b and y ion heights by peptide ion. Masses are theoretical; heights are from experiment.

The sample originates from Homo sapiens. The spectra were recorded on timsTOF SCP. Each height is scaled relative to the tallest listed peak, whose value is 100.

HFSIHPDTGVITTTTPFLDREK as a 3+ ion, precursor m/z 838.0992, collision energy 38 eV
(703.857,100) <b13^2>
(546.267,90) <b10^2>
(404.222,71) <y6^2>
(553.796,67) <y9^2>
(602.809,59) <b11^2>
(622.310,59) <b5>
(945.994,59) <y17^2>
(992.458,58) <b9>
(1106.584,44) <y9>
(904.489,21) <y7>

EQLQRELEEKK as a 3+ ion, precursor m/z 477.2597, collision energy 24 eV
(586.835,100) <y9^2>
(530.293,79) <y8^2>
(392.701,66) <b6^2>
(404.250,55) <y3>
(533.293,51) <y4>
(466.264,49) <y7^2>
(775.420,48) <y6>
(371.193,43) <b3>

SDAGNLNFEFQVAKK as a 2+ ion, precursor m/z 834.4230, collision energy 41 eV
(720.440,100) <y6>
(1223.533,73) <b11>
(558.252,73) <b6>
(346.245,70) <y3>
(672.295,63) <b7>
(573.372,56) <y5>
(445.168,55) <b5>
(331.125,47) <b4>
(849.483,47) <y7>
(445.313,46) <y4>
(1223.678,37) <y10>
(819.363,31) <b8>
(996.551,24) <y8>
(1110.594,12) <y9>
(1095.474,12) <b10>

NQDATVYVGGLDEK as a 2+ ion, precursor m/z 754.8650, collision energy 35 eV
(618.309,100) <y6>
(880.441,71) <y8>
(429.173,43) <b4>
(358.136,40) <b3>
(1080.557,37) <y10>
(243.109,33) <b2>
(561.288,32) <y5>
(629.289,30) <b6>
(717.378,30) <y7>
(530.221,29) <b5>
(979.509,27) <y9>
(891.421,27) <b8>
(792.352,26) <b7>
(504.266,20) <y4>
(391.182,19) <y3>
(276.155,17) <y2>
(1266.621,16) <y12>
(1118.548,11) <b11>
(1151.594,7) <y11>

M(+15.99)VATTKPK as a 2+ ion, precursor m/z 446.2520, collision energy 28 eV
(244.166,100) <y2>
(645.393,70) <y6>
(520.244,69) <b5>
(574.356,57) <y5>
(744.461,54) <y7>
(473.308,52) <y4>

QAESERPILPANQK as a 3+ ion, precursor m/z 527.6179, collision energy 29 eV
(557.304,100) <y5>
(518.817,71) <y9^2>
(626.854,62) <y11^2>
(279.156,55) <y5^2>
(691.375,48) <y12^2>
(880.525,43) <y8>
(389.214,40) <y3>
(798.374,39) <b7>
(1192.632,36) <b11>
(583.338,31) <y10^2>
(726.894,31) <y13^2>
(783.472,31) <y7>
(1024.542,27) <b9>
(460.251,10) <y4>
(670.388,9) <y6>
(1036.626,6) <y9>

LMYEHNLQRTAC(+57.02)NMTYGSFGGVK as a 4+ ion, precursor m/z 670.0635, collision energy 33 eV
(824.882,100) <y15^2>
(696.308,93) <y13^2>
(759.353,83) <b12^2>
(788.340,68) <b6>
(816.375,62) <b13^2>
(303.203,59) <y3>
(901.424,52) <b7>
(1029.482,31) <b8>
(888.911,25) <y16^2>

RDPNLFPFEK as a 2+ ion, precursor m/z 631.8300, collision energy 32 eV
(743.383,100) <b6>
(667.345,64) <y5>
(596.315,48) <b5>
(483.231,40) <b4>
(276.155,36) <y2>
(272.135,35) <b2>
(423.224,30) <y3>
(520.277,29) <y4>
(840.436,28) <b7>
(1116.547,25) <b9>
(991.525,23) <y8>
(987.505,18) <b8>

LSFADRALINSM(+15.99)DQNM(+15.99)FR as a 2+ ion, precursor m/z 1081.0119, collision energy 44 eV
(874.478,100) <b8>
(201.123,39) <b2>
(1174.462,24) <y9>
(711.324,23) <y5>
(1287.546,16) <y10>
(987.562,13) <b9>